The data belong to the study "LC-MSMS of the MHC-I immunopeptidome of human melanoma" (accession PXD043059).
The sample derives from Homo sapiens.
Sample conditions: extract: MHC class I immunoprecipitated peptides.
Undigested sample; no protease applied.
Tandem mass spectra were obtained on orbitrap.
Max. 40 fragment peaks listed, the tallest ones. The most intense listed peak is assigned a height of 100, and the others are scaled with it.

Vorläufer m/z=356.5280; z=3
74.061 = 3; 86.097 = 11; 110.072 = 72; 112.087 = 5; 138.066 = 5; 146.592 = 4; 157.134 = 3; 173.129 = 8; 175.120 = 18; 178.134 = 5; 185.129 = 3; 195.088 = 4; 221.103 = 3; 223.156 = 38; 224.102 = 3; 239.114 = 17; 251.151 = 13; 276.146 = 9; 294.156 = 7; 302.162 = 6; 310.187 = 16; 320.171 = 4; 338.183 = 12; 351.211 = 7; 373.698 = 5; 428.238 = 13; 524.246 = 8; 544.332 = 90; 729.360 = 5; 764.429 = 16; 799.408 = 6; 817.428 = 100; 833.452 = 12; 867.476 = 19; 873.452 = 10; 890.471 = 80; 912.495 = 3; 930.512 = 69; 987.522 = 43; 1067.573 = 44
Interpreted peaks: 175.120 is y1 +R | 544.332 is y5 | 373.698 is y7²⁺ +SD | 817.428 is y8 +A | 930.512 is y9 +I | 251.151 is b2 +HI | 524.246 is b5 +ASD | 428.238 is y4-NH3 | 729.360 is y7-NH3 | 799.408 is y8-H2O | 912.495 is y9-H2O | 223.156 is a2 | 1067.573 is parent | 157.134 is internal IA-CO | 185.129 is internal IA | 86.097 is L/I immonium | 110.072 is H immonium | 112.087 is R-NH3 immonium
Rank 1: HIASDVGRGR
Reliability: 98%
Alternative assignments: none close
Modified residues: none
Monoisotopic mass: 1066.5632 Da
Mass error: -1.0 ppm
Matched intensity: 63%
Cleavages seen: 5 of 9
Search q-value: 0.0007
From protein: Sorting nexin-29 (SNX29, Q8TEQ0)
Protein positions: 107-116
Precursor neutral mass: 1066.562 Da
Order not shown by the fragments: S4-D5, V6-G9